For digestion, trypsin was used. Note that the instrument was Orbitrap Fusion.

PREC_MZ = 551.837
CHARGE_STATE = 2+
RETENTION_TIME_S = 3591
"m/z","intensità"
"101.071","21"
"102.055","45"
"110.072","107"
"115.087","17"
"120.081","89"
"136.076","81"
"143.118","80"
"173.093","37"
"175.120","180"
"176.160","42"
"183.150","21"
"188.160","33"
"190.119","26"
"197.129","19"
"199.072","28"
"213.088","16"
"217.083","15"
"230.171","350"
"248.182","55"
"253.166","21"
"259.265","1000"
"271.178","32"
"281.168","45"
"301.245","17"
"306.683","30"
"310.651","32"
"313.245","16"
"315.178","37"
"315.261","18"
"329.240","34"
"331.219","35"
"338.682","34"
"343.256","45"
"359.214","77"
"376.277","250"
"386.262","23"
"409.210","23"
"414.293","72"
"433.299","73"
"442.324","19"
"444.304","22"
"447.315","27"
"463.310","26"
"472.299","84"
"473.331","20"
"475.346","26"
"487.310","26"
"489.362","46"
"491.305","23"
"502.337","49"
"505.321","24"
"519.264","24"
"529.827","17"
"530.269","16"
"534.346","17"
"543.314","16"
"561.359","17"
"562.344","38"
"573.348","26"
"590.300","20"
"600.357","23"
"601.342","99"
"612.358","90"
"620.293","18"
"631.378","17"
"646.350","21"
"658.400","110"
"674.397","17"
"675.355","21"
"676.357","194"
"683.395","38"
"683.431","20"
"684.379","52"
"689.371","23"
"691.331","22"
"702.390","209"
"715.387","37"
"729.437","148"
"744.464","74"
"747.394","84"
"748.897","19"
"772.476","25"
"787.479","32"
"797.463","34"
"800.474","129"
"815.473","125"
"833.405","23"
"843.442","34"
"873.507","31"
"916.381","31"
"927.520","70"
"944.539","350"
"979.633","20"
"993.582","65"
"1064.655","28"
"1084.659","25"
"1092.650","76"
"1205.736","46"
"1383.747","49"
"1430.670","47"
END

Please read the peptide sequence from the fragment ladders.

The precursor ion at m/z 551.837 carries charge 2+, so its neutral mass is 1101.659 Da.

y ions, from the C-terminus, starting at water plus a proton (19.018):
y1 175.120: +156.102 = R
y ion 502.337: +327.217 = a stretch of undetermined residues
y ion 631.378: +129.041 = E
y ion 744.464: +113.086 = L/I
Final y -> MH+: 358.20 = E with the terminal +229.16

b ions, from the N-terminus, starting at a proton (1.007):
b1 359.214: +358.207 = E with the terminal +229.16
b2 472.299: +113.085 = L/I
b3 601.342: +129.043 = E
b4 702.390: +101.048 = T
b5 815.473: +113.083 = L/I
Last b ion to whole peptide (MH+, less water): 269.18 = a gap (could be L/I + R, in either order)

Joining the ladders at b 815.473 and y 175.120: 113.08 = L/I

The spectrum is assigned to (+229.16)-EIETLLR, calculated mass 1101.660 Da. These steps cannot tell L from I.

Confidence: 0.99
What each peak is: cleaved tag 230.17; b(4) 702.39; y(1) 175.12; b(5) 815.47; b(3) 601.34; b(2) 472.30; b(1) 359.21; y(6) 744.46; b(4)-H2O 684.38; y(4) 502.34; immonium E 102.06; a(1) 331.22; b(5)-H2O 797.46; y(2)-NH3 271.18; a(5) 787.48; a(3) 573.35; a(2) 444.30; y(5) 631.38; a(4) 674.40